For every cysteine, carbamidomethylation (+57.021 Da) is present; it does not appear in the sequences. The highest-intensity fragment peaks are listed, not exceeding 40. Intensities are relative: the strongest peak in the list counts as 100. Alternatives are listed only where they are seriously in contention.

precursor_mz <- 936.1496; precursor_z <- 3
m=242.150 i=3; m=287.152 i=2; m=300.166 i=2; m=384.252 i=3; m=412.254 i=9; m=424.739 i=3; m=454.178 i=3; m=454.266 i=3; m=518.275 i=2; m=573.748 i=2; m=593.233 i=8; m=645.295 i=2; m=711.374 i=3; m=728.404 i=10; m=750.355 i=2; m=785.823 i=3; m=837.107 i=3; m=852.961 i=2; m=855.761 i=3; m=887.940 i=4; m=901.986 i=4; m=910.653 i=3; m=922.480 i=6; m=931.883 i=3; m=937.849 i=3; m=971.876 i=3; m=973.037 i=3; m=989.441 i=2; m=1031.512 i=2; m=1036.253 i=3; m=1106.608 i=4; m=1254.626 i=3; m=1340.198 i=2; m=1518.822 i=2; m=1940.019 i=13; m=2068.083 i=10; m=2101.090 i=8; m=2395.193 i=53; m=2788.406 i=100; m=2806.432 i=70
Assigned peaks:
b2: 242.150
b4: 412.254
y6: 518.275
internal-PDDGAH: 593.233
y8-NH3: 711.374
y8: 728.404
b16-NH3²⁺: 750.355
y20²⁺: 901.986
y10: 922.480
b22-NH3²⁺: 1031.512
y12: 1106.608
y27²⁺: 1254.626
y17: 1518.822
y21: 1940.019
y23: 2068.083
y26: 2395.193
p: 2806.432
Leading candidate: QLGLPDDGAHVNANGGAIALGHPLGASGAR
Certainty: fairly high
PTMs: none
Calculated monoisotopic mass: 2805.4270 Da
Precursor mass error: -0.0 ppm
Explained intensity: 55%

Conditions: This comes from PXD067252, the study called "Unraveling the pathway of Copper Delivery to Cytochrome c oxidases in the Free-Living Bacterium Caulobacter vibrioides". Organism of origin: Caulobacter vibrioides NA1000. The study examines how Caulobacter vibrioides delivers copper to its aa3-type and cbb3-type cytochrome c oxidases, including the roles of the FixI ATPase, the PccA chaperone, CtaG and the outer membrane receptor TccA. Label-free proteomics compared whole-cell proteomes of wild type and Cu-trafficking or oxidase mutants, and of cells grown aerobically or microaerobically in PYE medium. The sample: strain: NA1000; material: whole cells. The proteins were cleaved with trypsin. The mass spectrometer was timsTOF Pro.